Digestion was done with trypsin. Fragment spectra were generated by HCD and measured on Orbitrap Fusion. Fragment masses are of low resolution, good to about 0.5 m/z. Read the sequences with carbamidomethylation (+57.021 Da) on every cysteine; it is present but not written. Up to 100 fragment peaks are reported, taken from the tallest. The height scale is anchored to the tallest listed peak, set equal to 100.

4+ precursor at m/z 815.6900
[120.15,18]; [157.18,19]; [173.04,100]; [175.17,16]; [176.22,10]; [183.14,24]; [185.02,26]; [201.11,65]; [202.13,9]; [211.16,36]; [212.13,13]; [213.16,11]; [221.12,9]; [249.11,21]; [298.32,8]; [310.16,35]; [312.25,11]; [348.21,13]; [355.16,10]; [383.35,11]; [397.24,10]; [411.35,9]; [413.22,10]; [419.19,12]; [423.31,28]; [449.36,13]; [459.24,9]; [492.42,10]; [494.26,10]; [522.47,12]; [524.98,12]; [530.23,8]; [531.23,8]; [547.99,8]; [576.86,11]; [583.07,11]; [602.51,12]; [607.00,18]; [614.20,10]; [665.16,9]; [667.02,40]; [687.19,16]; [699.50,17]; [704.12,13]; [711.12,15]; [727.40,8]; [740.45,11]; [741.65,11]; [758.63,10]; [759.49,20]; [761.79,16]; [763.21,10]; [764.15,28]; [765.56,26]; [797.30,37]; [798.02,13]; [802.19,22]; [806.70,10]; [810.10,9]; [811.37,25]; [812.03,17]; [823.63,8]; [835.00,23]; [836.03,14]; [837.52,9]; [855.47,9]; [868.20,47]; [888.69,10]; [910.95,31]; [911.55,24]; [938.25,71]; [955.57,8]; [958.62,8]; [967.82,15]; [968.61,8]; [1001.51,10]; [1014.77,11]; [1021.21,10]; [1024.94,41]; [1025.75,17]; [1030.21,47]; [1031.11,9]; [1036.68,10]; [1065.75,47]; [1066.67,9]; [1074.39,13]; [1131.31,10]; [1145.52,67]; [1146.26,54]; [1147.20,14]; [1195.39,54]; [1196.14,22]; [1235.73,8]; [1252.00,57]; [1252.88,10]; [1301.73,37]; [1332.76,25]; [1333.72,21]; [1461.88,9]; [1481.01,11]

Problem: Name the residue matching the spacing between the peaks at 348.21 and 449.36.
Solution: The gap comes to 101.15. The residue that fits is threonine (T), residue mass 101.05.

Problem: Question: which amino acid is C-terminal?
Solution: Arginine, i.e. R.

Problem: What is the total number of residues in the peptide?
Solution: A total of 31 residues.

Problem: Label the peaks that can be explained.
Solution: 120.15 = F immonium, 157.18 = y1-H2O+, 173.04 = a2+, 175.17 = y1+, 183.14 = b2-H2O+, 201.11 = b2+, 348.21 = b3+, 383.35 = y6++, 449.36 = b4+, 531.23 = y4+, 583.07 = y10++, 602.51 = y5+, 667.02 = y12++, 740.45 = b7-H2O+ or y13++, 765.56 = y6+, 797.30 = y23+++ or y14++, 811.37 = precursor-H2O++++, 868.20 = y25+++, 938.25 = y27+++, 955.57 = b19-H2O++, 1001.51 = y19++, 1030.21 = y20++, 1036.68 = y9+, 1065.75 = y21++, 1145.52 = y22++, 1195.39 = y23++, 1235.73 = y11+, 1252.00 = y24++, 1332.76 = y12+, 1333.72 = y12+ isotope, 1461.88 = y13-H2O+

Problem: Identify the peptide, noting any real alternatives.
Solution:
1) TVFTPLVLVCAGGTGGHLFPAQSLAYALKDR: 99%

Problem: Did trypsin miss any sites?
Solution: 1: after K29.

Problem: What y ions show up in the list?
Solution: y1, y4, y5, y6, y9, y10, y11, y12, y19, y20, y21, y22, y23, y24, y25 and y27.